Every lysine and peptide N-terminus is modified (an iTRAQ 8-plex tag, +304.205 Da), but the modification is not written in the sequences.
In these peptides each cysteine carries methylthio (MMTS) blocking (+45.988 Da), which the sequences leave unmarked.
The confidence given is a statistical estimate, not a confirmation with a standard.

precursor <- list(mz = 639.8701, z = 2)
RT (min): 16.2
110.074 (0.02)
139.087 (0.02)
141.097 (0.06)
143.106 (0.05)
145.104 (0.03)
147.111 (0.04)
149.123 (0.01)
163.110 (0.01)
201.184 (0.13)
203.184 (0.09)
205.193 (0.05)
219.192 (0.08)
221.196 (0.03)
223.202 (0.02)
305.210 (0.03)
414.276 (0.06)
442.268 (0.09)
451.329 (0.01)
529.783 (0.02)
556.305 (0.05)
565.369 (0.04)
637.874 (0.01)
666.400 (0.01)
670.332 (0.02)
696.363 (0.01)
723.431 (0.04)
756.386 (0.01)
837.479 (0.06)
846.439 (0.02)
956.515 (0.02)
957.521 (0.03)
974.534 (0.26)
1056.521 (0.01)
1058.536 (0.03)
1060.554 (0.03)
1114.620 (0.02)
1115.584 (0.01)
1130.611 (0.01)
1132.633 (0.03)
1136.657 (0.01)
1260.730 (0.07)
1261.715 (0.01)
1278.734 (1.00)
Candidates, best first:
#1 HNGTGGK: fairly confident
Modified residues: only the fixed ones
Monoisotopic mass: 1277.7302 Da
Backbone bonds with an ion: 4 of 6
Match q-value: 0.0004
Interpreted peaks: y3 = 565.369; y4 = 666.400; y5 = 723.431; y6 = 837.479; b1 = 442.268; b2 = 556.305; b4-18 = 696.363; a1 = 414.276; prec = 1278.734; Imm-H = 110.074; intact tag = 305.210

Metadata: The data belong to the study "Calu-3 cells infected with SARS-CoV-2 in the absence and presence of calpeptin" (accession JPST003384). The biological source of the sample is Homo sapiens. Recorded for this sample: strain: Calu-3; material: cells. Protein cleavage by trypsin. MS instrument: TripleTOF 5600.